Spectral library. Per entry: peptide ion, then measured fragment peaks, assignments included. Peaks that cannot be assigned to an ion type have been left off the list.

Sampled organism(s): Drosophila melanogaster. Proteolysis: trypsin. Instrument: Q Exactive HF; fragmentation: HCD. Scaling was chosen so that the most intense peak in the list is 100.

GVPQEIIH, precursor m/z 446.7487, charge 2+
• 101.071[6] imm Q
• 102.056[5] imm E
• 110.072[50] imm H
• 129.102[100] a(2)+
• 156.077[96] y(1)+
• 157.097[12] b(2)+
• 198.124[9] int PQ-CO
• 215.139[5] int EI-CO
• 226.119[33] int PQ
• 226.155[4] a(3)+
• 243.134[5] int EI
• 251.150[6] y(2)-H2O+
• 254.151[4] b(3)+
• 258.107[7] int QE
• 269.161[22] y(2)+
• 353.182[5] int QEI-H2O
• 355.161[46] int PQE
• 360.189[9] y(6)-NH3++
• 368.703[33] y(6)++
• 371.193[9] int QEI
• 382.244[7] y(3)+
• 468.245[30] int PQEI
• 484.275[5] int QEII
• 493.278[7] y(4)-H2O+
• 511.288[11] y(4)+
• 581.330[6] int PQEII
• 621.341[5] y(5)-H2O+
• 622.321[16] y(5)-NH3+
• 639.348[11] y(5)+
• 736.398[7] y(6)+
Estimated probability: 0.99

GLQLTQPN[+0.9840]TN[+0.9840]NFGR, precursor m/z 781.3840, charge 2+
• 101.071[65] imm Q
• 120.081[13] imm F
• 143.118[31] a(2)+
• 171.113[30] b(2)+
• 175.119[12] y(1)+
• 197.129[7] int LT-H2O
• 212.103[9] int TQ-H2O
• 214.155[10] int LQ-CO
• 215.139[9] int LT
• 230.113[7] int TQ
• 232.140[5] y(2)+
• 242.150[15] int LQ
• 271.176[7] a(3)+
• 299.171[76] b(3)+
• 325.187[15] int QLT-H2O
• 343.197[7] int QLT
• 379.207[7] y(3)+
• 412.257[9] b(4)+
• 461.206[6] y(8)++
• 476.223[6] y(4)-NH3+
• 493.252[85] y(4)+
• 495.296[8] b(5)-H2O+
• 513.304[10] b(5)+
• 608.279[19] y(5)+
• 623.353[7] b(6)-H2O+
• 709.326[92] y(6)+
• 824.353[24] y(7)+
• 903.394[17] y(8)-H2O+
• 921.408[100] y(8)+
• 1032.438[9] y(9)-NH3+
• 1150.515[24] y(10)+
• 1263.596[9] y(11)+
Estimated probability: 0.98